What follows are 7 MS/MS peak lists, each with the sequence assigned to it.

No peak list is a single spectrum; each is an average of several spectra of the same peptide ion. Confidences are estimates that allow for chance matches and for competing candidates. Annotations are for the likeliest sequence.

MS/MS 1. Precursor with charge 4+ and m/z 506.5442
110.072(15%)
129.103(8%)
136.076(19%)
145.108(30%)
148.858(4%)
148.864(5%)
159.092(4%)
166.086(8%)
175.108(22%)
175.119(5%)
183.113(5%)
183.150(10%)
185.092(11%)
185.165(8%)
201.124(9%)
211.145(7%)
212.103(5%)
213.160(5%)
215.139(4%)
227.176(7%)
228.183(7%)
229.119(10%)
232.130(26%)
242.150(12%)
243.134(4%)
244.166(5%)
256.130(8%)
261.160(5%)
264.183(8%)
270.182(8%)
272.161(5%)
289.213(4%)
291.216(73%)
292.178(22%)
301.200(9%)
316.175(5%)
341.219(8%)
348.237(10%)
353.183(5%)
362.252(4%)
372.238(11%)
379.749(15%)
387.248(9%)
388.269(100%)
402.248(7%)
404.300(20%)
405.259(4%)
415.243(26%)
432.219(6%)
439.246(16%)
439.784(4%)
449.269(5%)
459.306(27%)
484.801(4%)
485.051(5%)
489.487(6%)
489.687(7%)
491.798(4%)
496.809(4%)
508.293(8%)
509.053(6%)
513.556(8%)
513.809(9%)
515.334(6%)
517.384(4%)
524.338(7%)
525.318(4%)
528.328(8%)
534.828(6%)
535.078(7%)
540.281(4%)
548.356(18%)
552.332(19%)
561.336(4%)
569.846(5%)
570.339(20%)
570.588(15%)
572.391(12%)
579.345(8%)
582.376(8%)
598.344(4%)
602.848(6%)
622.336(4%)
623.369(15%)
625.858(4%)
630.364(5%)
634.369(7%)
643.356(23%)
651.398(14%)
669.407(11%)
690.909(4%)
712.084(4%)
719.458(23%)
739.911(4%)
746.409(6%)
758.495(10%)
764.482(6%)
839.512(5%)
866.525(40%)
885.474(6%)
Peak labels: 136.076 is Y immonium; 145.108 is intact tag; 270.182 is internal GVI; 291.216 is y1; 316.175 is b2; 387.248 is a3; 404.300 is y2; 415.243 is b3; 515.334 is y3-NH3; 528.328 is b4; 561.336 is y7-NH3²⁺; 569.846 is y7²⁺; 570.339 is b8-H2O²⁺; 579.345 is b8²⁺; 622.336 is internal EK[iTRAQ4plex]YG; 625.858 is y8-NH3²⁺; 630.364 is internal DLEK[iTRAQ4plex]; 634.369 is y8²⁺; 643.356 is b5; 690.909 is y9²⁺; 739.911 is y10-NH3²⁺; 746.409 is b11²⁺
Candidates, best first: {"[iTRAQ4plex]-NGVIDLEK[iTRAQ4plex]YGNQIK[iTRAQ4plex]": "near certain, 99%"}
Species: Plasmodium falciparum

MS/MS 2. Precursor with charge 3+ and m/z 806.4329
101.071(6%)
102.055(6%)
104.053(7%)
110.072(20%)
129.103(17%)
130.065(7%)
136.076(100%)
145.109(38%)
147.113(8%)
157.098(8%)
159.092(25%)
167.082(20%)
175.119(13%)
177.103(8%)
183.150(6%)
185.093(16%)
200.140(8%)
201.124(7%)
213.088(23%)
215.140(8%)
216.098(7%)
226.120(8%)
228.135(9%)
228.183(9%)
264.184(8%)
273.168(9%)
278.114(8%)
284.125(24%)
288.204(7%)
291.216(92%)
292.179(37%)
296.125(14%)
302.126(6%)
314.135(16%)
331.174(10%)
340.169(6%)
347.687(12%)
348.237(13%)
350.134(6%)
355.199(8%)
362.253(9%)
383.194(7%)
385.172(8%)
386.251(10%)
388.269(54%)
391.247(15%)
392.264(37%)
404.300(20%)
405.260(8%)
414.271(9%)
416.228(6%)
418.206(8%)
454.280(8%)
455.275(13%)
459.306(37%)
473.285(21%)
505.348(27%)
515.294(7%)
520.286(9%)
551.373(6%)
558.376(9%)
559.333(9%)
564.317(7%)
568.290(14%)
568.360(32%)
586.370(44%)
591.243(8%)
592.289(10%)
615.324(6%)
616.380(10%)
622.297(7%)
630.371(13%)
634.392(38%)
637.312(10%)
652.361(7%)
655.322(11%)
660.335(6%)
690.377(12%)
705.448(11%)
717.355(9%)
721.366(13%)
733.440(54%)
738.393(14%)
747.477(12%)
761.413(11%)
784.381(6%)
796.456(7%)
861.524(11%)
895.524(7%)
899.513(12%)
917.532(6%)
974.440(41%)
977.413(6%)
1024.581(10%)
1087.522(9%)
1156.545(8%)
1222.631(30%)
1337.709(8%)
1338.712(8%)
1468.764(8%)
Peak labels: 101.071 is Q immonium; 102.055 is E immonium; 136.076 is Y immonium; 145.109 is intact tag; 273.168 is b1; 291.216 is y1; 296.125 is internal PSE-H2O; 314.135 is internal PSE; 386.251 is b2; 392.264 is y2; 455.275 is b3-H2O; 473.285 is b3; 505.348 is y3; 558.376 is a4; 568.360 is b4-H2O; 586.370 is b4; 591.243 is internal PSEYN; 616.380 is y4-H2O; 634.392 is y4; 705.448 is a5; 733.440 is b5; 747.477 is y5; 861.524 is y6; 899.513 is b7-H2O; 917.532 is b7; 1024.581 is y7; 1337.709 is y10; 1338.712 is y10 13C
Candidates, best first: {"[iTRAQ4plex]-QLSLFPSYPSEYNIEITK[iTRAQ4plex]": "near certain, 99%"}

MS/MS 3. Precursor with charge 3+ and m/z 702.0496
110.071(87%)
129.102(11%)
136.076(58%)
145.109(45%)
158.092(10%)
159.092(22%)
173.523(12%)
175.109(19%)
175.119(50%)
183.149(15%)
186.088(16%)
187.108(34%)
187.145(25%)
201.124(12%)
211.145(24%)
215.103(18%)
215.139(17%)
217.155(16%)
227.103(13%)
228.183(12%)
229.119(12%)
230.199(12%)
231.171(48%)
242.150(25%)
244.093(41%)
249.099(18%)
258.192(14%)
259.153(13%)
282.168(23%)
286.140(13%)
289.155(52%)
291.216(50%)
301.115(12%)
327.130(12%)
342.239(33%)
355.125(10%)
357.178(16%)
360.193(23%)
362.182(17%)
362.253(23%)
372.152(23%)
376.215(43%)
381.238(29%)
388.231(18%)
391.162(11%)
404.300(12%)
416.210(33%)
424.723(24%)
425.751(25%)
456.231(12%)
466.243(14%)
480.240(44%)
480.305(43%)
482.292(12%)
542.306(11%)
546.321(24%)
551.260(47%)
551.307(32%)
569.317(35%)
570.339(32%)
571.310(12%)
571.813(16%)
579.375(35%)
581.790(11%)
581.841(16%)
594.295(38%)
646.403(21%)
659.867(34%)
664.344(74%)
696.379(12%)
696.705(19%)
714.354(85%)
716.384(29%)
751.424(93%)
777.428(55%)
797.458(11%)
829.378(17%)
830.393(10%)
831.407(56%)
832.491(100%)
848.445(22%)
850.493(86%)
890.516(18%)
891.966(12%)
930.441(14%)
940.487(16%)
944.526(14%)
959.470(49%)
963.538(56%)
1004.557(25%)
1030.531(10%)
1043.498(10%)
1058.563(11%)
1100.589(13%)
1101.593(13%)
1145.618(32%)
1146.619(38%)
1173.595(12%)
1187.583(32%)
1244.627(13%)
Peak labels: 110.071 is H immonium; 136.076 is Y immonium; 145.109 is intact tag; 158.092 is y1-NH3; 175.119 is y1; 259.153 is b1; 551.260 is b3; 571.310 is b8²⁺; 571.813 is b8²⁺ 13C; 664.344 is b4; 696.379 is prec-NH3³⁺; 696.705 is prec-NH3³⁺ 13C; 777.428 is b5; 832.491 is y8; 890.516 is b6; 963.538 is y9; 1004.557 is b7; 1100.589 is y10; 1101.593 is y10 13C
Candidates, best first: {"[iTRAQ4plex]-NYEIILNHMGSSSLLIR": "near certain, 99%"}

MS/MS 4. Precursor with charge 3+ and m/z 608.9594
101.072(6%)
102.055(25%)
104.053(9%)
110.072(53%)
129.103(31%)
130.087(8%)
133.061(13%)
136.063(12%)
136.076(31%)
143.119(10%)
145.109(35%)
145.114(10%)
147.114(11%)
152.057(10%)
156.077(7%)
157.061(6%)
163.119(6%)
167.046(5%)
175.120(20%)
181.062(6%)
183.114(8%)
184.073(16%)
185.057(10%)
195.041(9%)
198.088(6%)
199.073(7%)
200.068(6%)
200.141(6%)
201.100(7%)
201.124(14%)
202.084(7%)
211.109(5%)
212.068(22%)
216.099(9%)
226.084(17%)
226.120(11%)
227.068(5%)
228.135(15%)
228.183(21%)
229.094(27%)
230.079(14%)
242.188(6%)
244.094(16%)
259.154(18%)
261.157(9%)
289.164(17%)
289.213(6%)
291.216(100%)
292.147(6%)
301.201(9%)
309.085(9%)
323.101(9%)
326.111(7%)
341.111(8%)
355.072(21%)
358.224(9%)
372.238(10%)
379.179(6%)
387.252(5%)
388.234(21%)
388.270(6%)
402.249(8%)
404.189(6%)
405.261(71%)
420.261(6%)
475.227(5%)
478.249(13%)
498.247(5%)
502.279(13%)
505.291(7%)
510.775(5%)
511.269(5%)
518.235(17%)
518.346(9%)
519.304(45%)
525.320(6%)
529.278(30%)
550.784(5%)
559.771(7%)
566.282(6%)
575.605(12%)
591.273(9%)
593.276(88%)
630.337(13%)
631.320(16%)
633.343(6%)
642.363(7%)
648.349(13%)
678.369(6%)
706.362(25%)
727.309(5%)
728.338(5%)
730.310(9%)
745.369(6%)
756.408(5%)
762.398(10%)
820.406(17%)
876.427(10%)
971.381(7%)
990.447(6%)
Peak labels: 102.055 is E immonium; 104.053 is M immonium; 145.109 is intact tag; 291.216 is y1; 292.147 is b1; 379.179 is b2; 387.252 is y2-H2O; 388.234 is y2-NH3; 405.261 is y2; 478.249 is b3; 502.279 is y3-NH3; 519.304 is y3; 529.278 is b4-CH4SO; 593.276 is b4; 630.337 is y4-H2O; 631.320 is y4-NH3; 642.363 is b5-CH4SO; 648.349 is y4; 678.369 is a5; 706.362 is b5; 745.369 is y5-NH3; 756.408 is b6-CH4SO; 762.398 is y5; 820.406 is b6
Candidates, best first: {"[iTRAQ4plex]-M[Oxidation]SVDINENNENNK[iTRAQ4plex]": "near certain, 99%"}

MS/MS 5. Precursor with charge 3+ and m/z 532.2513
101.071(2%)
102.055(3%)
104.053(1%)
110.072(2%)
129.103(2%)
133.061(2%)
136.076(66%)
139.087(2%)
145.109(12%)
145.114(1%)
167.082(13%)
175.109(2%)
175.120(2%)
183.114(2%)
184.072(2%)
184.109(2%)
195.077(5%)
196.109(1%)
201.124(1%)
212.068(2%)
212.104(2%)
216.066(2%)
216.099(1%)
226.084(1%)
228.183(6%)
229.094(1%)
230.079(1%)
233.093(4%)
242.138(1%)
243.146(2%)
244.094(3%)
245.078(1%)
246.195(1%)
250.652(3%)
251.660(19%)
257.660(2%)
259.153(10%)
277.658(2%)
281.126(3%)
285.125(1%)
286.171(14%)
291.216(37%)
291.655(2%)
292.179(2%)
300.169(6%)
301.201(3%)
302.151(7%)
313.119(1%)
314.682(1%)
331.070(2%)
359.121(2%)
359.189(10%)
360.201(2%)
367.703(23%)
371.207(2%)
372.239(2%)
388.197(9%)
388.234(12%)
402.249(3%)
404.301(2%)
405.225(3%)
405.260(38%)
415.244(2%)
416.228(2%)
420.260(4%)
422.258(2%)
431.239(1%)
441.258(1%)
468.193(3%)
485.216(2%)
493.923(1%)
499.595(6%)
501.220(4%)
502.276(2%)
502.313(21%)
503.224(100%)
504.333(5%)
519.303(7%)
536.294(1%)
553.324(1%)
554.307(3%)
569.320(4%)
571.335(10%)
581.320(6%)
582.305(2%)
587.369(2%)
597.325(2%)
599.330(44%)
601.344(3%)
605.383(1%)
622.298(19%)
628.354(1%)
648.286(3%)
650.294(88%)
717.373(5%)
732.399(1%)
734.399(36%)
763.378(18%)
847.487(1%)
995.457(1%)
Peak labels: 102.055 is E immonium; 136.076 is Y immonium; 145.109 is intact tag; 184.109 is internal PN-CO; 212.104 is internal PN; 243.146 is y3-NH3²⁺; 245.078 is internal ED; 251.660 is y3²⁺; 259.153 is b1; 286.171 is y4-H3PO4²⁺; 291.216 is y1; 331.070 is internal YS[Phospho]; 360.201 is a2; 367.703 is y5-H3PO4²⁺; 388.197 is b2; 388.234 is y2-NH3; 405.260 is y2; 485.216 is b3-H2O; 499.595 is prec-H3PO4³⁺; 502.313 is y3; 503.224 is b3; 571.335 is y4-H3PO4; 622.298 is a4; 650.294 is b4; 734.399 is y5-H3PO4; 763.378 is b5; 847.487 is y6-H3PO4; 995.457 is b7-H3PO4
Candidates, best first: {"[iTRAQ4plex]-NEDFIYS[Phospho]PNK[iTRAQ4plex]": "near certain, 99%"}

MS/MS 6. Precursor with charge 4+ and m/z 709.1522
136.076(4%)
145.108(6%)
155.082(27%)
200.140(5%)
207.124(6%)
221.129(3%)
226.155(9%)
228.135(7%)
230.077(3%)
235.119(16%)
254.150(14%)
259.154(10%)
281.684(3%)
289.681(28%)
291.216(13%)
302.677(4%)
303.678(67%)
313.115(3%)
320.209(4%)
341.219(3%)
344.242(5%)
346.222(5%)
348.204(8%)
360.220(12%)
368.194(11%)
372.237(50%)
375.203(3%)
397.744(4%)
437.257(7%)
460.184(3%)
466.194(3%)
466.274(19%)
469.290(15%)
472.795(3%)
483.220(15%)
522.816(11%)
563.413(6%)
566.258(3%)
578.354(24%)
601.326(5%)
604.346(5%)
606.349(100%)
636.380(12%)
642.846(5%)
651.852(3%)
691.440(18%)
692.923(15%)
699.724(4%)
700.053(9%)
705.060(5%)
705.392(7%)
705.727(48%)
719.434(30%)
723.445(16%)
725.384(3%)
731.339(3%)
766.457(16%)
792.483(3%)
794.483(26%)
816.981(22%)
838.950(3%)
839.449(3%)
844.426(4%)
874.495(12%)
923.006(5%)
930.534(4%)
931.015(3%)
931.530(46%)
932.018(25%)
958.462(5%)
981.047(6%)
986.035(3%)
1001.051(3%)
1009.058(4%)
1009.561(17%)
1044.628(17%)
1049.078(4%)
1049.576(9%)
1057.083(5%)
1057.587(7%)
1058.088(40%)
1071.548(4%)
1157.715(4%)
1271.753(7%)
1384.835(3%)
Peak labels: 145.108 is intact tag; 155.082 is internal PG; 200.140 is internal LN-CO; 207.124 is internal PH-CO; 228.135 is internal LN; 230.077 is internal ND; 235.119 is internal PH; 254.150 is internal PGV; 259.154 is b1; 291.216 is y1; 303.678 is b4²⁺; 341.219 is internal LNI; 344.242 is a2; 348.204 is internal IPH; 360.220 is b5²⁺; 368.194 is internal PGVN; 372.237 is b2; 375.203 is internal FLN; 397.744 is y4²⁺; 437.257 is b7²⁺; 466.274 is y5²⁺; 469.290 is b3; 483.220 is internal PGVND; 522.816 is y6²⁺; 563.413 is y2; 578.354 is a4; 601.326 is b10²⁺; 606.349 is b4; 636.380 is y8²⁺; 642.846 is b11-H2O²⁺; 651.852 is b11²⁺; 691.440 is a5; 692.923 is y9²⁺; 705.727 is y16³⁺; 719.434 is b5; 723.445 is y3; 725.384 is b12²⁺; 766.457 is y10²⁺; 794.483 is y4; 816.981 is y11²⁺; 838.950 is b14²⁺; 839.449 is b14²⁺ 13C; 874.495 is y12²⁺; 923.006 is y13-NH3²⁺; 981.047 is y14²⁺; 1001.051 is y15-NH3²⁺; 1009.561 is y15²⁺; 1044.628 is y6; 1049.078 is y16-H2O²⁺; 1049.576 is y16-NH3²⁺; 1058.088 is y16²⁺; 1157.715 is y7; 1271.753 is y8; 1384.835 is y9
Candidates, best first: {"[iTRAQ4plex]-NIPHIPGVNDTFLNILHAC[Carbamidomethyl]K[iTRAQ4plex]K[iTRAQ4plex]": "near certain, 99%"}
Species: Plasmodium falciparum

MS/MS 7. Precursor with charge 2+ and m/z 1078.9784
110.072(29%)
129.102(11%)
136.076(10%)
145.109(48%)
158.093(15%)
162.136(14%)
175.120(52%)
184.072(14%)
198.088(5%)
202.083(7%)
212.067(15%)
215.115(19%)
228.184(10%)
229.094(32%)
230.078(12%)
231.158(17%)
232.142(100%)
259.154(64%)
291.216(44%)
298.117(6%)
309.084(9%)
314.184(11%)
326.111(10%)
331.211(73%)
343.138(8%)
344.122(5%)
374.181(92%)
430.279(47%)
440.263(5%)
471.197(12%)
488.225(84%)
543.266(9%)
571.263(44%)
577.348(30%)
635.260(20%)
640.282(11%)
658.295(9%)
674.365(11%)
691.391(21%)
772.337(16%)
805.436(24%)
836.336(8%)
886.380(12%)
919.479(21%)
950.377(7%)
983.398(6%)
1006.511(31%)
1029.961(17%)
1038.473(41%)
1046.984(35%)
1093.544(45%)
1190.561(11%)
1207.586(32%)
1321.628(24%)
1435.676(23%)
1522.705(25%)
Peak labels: 145.109 is intact tag; 158.093 is y1-NH3; 175.120 is y1; 184.072 is internal SN-H2O; 202.083 is internal SN; 215.115 is y2-NH3; 229.094 is internal NN; 230.078 is internal DN; 231.158 is a1; 232.142 is y2; 259.154 is b1; 314.184 is y3-NH3; 331.211 is y3; 343.138 is internal NNN; 374.181 is b2; 430.279 is y4; 471.197 is b3-NH3; 488.225 is b3; 571.263 is b4-CH4SO; 577.348 is y5; 635.260 is b4; 658.295 is b5-CH4SO; 674.365 is y6-NH3; 691.391 is y6; 772.337 is b6-CH4SO; 805.436 is y7; 836.336 is b6; 886.380 is b7-CH4SO; 919.479 is y8; 950.377 is b7; 1006.511 is y9; 1046.984 is prec-CH4SO²⁺; 1093.544 is y10; 1190.561 is y11-NH3; 1207.586 is y11; 1321.628 is y12; 1435.676 is y13; 1522.705 is y14
Candidates, best first: {"[iTRAQ4plex]-NDNM[Oxidation]SNNNSSNNNFVVGR": "near certain, 99%"}

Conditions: Sampled organism(s): Plasmodium falciparum. Fragmentation by HCD.